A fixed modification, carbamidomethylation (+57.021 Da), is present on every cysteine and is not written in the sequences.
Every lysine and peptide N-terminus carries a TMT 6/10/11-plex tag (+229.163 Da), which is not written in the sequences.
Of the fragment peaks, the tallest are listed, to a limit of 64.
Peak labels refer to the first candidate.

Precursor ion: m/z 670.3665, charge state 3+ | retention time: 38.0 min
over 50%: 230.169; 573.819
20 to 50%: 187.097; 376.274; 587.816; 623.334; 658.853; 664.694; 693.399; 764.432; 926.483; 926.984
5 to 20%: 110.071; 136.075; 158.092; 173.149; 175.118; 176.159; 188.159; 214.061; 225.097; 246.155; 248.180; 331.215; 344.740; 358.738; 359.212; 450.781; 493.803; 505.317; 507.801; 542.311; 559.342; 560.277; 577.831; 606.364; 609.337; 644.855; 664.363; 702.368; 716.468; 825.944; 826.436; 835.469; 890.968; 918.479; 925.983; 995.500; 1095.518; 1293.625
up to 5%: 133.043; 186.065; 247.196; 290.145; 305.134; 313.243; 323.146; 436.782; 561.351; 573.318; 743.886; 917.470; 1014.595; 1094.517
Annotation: 133.043: immonium C(cam), 230.169: cleaved tag, 331.215: a1, 358.738: b2^2, 359.212: b1, 376.274: y1, 450.781: b4^2, 505.317: y2, 507.801: b5^2, 587.816: b6^2, 606.364: y3, 623.334: b7^2, 658.853: b8^2, 664.363: precursor-H2O^3, 664.694: precursor-NH3^3, 693.399: y4, 702.368: b9^2, 716.468: b2, 743.886: b10-H2O^2, 764.432: y5, 825.944: y11^2, 835.469: y6, 995.500: y7, 1014.595: b5, 1293.625: y10
Interpretation: EKPSNCAASTEK
Chance of being right: 99%
Other candidates: n/a
Modified residues: only the fixed ones
Chemical formula: C76[13C]12H148N19[15N]3O28S
Monoisotopic mass: 2008.0868 Da
Bond coverage: 10 of 11
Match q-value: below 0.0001
Source protein: Nuclear receptor subfamily 2 group C member 2 (Nr2c2, P49117)
Taxon: Mus musculus
Order not fixed by the main ion series: P3-S4

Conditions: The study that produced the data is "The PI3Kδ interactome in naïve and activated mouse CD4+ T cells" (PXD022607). Taxonomy: Mus musculus. Digested with trypsin. Precursors were fragmented using HCD; instrument: Q Exactive Plus.